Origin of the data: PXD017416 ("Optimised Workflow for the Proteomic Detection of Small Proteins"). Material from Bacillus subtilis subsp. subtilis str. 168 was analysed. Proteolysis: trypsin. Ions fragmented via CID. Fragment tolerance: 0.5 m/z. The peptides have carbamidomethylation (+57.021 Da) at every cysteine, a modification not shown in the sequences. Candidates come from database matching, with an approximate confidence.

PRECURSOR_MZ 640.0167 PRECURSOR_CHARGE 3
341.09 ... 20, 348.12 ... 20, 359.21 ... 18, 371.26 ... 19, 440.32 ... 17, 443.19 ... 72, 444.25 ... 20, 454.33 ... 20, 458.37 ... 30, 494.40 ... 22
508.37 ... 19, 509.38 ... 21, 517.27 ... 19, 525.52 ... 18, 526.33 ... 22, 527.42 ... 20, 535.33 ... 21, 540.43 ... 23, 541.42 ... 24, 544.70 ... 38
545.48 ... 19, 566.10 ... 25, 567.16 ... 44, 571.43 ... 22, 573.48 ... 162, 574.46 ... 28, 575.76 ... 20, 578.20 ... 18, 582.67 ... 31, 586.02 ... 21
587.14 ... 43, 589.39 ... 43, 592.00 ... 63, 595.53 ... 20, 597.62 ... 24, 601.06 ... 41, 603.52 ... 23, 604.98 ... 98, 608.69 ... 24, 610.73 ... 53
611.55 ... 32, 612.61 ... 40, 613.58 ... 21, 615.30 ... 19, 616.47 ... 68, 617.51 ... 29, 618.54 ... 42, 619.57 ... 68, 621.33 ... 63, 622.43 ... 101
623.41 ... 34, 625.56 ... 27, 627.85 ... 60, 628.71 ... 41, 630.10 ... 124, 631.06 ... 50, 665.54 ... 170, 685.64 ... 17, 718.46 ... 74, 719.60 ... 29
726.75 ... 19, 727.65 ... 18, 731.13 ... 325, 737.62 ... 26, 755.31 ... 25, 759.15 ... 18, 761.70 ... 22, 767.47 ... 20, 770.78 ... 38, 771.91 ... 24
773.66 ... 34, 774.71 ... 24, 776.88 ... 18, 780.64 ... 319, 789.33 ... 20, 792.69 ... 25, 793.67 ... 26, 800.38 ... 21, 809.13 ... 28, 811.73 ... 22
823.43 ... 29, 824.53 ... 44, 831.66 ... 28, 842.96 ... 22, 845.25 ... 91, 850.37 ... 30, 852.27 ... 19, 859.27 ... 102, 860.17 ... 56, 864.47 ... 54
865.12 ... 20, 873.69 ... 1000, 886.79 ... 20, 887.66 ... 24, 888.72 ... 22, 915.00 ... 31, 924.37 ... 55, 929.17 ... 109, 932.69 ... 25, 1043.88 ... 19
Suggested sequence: ATGEVMAIGRTLEESLLK
How sure: high
Modified residues: none
Elemental formula: C82H144N22O28S
Share of listed intensity explained: 43%
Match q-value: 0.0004
Source protein: Carbamoyl phosphate synthase pyrimidine-specific large chain (pyrAB, P25994)
Position in protein: 378-395
Taxon: Bacillus subtilis
Measured neutral mass: 1917.028 Da
Order taken from the database: A1-T2, M6-A7, G9-L12, E13-K18
Assignments: 718.46 (y6); 573.48 (y10++); 630.10 (y11++); 731.13 (y13++); 780.64 (y14++); 845.25 (y15++); 873.69 (y16++); 665.54 (y12++ or b13++); 719.60 (y6 M+1)